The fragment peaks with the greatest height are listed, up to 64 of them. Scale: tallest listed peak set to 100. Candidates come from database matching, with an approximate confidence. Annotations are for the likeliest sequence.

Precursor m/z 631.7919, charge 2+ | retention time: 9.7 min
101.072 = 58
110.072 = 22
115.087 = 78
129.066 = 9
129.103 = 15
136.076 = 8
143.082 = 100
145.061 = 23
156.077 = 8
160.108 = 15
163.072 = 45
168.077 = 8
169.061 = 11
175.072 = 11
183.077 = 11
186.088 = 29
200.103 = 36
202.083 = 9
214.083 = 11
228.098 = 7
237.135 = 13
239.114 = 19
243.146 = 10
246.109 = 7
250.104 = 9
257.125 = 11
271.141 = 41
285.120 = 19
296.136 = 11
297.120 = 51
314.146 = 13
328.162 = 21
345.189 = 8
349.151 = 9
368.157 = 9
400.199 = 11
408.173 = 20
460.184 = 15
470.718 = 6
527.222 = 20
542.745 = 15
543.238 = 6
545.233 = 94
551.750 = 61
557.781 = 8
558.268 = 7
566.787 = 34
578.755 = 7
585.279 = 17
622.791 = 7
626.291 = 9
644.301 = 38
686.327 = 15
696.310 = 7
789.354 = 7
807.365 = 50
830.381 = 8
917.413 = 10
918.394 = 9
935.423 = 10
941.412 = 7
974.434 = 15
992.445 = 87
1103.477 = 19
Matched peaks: immonium Q 101.072, immonium H 110.072, a2 115.087, immonium Y 136.076, b2 143.082, y2-H2O 145.061, y2 163.072, SS internal 175.072, QG internal 186.088, AQ internal 200.103, TGS-H2O internal 228.098, VH internal 237.135, HT internal 239.114, a3 243.146, TGS internal 246.109, y3 250.104, AQG internal 257.125, b3 271.141, HTG internal 296.136, QGQ internal 314.146, b4 328.162, GQY internal 349.151, YVH internal 400.199, y5 408.173, y6-H2O 527.222, y6 545.233, y11-H2O²⁺ 551.750, parent-H2O²⁺ 622.791, y7-H2O 626.291, y7 644.301, y8-H2O 789.354, y8 807.365, y9-H2O 917.413, y9-NH3 918.394, y9 935.423, y10-H2O 974.434, y10 992.445, y11-NH3 1103.477
What it could be:
1) AAQGQYVHTGSSG	99%
Modified residues: none | Formula: C52H79N17O20 | Calculated monoisotopic mass: 1261.5687 Da | Precursor error: +0.4 ppm | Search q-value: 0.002 | Source protein: Fructose-bisphosphate aldolase B (Aldob, Q91Y97) | Observed mass: 1261.569 Da | Order taken from the database: T9-G10, S12-G13

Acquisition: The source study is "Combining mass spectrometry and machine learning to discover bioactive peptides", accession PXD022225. The material is from Mus musculus. Heat-stabilized tissue extracted with 0.5% acetic acid or 6 M urea, 10 kDa MWCO filtration, C8 StageTips, no reduction/alkylation; nano-LC C18 160 min gradient on Q Exactive/QE HF, top6 HCD DDA. Sample details: material: liver; strain: C57BL/KS; genotype: Lepr db/+; health: lean control; time: age 15 weeks. A protease was not used on the sample before the peptides were measured. Peptides were fragmented with HCD.